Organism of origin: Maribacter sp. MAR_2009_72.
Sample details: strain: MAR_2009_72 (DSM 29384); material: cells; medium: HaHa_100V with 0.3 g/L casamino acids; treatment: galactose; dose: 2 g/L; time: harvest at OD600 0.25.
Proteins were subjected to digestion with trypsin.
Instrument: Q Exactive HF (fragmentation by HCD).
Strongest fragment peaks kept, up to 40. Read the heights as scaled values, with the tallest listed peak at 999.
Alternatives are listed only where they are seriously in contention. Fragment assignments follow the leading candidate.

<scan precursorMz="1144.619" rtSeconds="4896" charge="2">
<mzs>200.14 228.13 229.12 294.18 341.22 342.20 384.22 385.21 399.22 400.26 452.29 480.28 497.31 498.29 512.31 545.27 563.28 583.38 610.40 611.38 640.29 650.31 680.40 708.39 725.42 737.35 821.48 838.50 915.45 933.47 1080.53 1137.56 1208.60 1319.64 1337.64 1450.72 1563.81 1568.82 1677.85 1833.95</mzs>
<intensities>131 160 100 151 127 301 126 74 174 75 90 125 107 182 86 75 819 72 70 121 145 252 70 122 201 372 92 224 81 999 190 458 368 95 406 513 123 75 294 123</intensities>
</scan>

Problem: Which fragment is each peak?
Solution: 294.18 is y2; 563.28 is y5; 650.31 is y6; 737.35 is y7; 933.47 is y9; 1080.53 is y10; 1137.56 is y11; 1208.60 is y12; 1337.64 is y13; 1450.72 is y14; 1563.81 is y15; 1677.85 is y16; 1833.95 is y18; 229.12 is b2; 342.20 is b3; 611.38 is b6; 725.42 is b7; 838.50 is b8; 545.27 is y5-H2O; 1319.64 is y13-H2O; 708.39 is b7-NH3; 821.48 is b8-NH3; 583.38 is a6; 200.14 is internal NI-CO; 228.13 is internal NI; 341.22 is internal NII; 384.22 is internal LGVN; 399.22 is internal DLLG

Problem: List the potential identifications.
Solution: {"LDLLGVNIIEAGFPVSSPGDFK": "90%"}

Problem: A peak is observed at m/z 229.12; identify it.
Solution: Ion b2 is the peak at m/z 229.12: the first 2 residues (LD), charge 1+.

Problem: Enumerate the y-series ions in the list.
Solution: y2, y5, y6, y7, y9, y10, y11, y12, y13, y14, y15, y16 and y18.